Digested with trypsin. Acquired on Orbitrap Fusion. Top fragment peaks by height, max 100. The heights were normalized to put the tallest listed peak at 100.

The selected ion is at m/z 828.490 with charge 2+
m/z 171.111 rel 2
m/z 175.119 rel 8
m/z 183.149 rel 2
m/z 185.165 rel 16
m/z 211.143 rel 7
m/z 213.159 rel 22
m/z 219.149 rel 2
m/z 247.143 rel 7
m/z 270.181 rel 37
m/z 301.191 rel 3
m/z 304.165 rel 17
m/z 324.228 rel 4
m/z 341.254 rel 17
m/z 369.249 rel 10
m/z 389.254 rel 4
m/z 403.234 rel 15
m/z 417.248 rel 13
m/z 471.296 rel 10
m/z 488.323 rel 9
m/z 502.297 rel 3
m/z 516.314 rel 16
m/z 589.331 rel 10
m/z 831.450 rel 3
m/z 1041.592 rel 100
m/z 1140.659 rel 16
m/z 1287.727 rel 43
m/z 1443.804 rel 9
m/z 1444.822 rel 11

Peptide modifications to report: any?
No, there is none to report.

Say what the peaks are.
175.119 (y1), 589.331 (y5), 831.450 (y7), 1041.592 (y9), 1140.659 (y10), 1287.727 (y11), 213.159 (b2), 270.181 (b3), 369.249 (b4), 516.314 (b5), 185.165 (a2), 341.254 (a4), 488.323 (a5), 171.111 (int(LG)), 183.149 (int(PL-CO)), 211.143 (int(PL)), 219.149 (int(VF-CO)), 247.143 (int(VF)), 304.165 (int(GVF)), 324.228 (int(PLI)), 403.234 (int(GVFV)), 417.248 (int(LGVF))

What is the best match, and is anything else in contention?
VLGVFVPLIEALTER [0.99]

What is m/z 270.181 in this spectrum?
m/z 270.181 is b3: the first 3 residues (VLG), charge 1+.

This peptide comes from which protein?
Glutamate racemase (murI, Q5LS93, Ruegeria pomeroyi), residues 92 to 106.

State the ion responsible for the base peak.
The peak at m/z 1041.592 is the ion y9, which here means the last 9 residues (PLIEALTER), charge 1+.

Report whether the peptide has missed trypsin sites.
No missed sites.